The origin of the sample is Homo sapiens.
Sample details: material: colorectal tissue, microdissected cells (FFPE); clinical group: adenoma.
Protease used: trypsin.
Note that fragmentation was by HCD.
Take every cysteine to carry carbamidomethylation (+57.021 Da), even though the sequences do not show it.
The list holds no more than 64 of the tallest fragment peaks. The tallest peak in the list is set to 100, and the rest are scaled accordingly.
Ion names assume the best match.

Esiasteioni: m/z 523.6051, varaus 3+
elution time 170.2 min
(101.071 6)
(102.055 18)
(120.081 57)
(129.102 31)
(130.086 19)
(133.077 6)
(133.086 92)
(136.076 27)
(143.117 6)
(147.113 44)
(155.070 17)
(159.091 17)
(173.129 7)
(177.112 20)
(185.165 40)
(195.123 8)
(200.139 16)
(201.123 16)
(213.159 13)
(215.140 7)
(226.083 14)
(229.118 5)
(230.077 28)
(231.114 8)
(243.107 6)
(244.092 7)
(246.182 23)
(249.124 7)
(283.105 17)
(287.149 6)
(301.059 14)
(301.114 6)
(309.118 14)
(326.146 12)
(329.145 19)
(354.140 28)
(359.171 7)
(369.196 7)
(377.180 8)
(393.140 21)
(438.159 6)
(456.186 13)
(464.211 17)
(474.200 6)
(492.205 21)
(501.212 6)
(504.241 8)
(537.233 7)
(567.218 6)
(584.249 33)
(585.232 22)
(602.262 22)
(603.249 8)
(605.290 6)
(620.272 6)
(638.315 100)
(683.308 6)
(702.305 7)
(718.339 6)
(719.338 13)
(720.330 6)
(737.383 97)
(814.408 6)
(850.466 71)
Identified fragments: a1 at 102.055, imm(F) at 120.081, y1-H2O at 129.102, y1-NH3 at 130.086, imm(Y) at 136.076, y1 at 147.113, internal TV-CO at 173.129, internal VL-CO at 185.165, internal TV at 201.123, internal VL at 213.159, b2-H2O at 226.083, internal DN at 230.077, internal FT-H2O at 231.114, internal NGA at 243.107, b2 at 244.092, y2 at 246.182, internal FT at 249.124, b3-H2O at 283.105, b3 at 301.114, internal VDN at 329.145, b4-H2O at 354.140, y6 2+ at 369.196, internal NYV at 377.180, internal DNY at 393.140, b5-H2O at 501.212, b6-H2O at 602.262, b6 at 620.272, y5 at 638.315, b7-NH3 at 702.305, b7 at 719.338, y6 at 737.383, b8-H2O at 814.408, y7 at 850.466
Possible peptides:
1. ENGAFTVLVDNYVK [high, 99%]
Molecular formula: C71H109N17O23
Calculated mass: 1567.7882 Da
Cleavages seen: 8 of 13
Source protein: Isoleucine--tRNA ligase, cytoplasmic (IARS1, P41252)
Measured neutral mass: 1567.793 Da
Order taken from the database: E1-N2, A4-T6, D10-Y12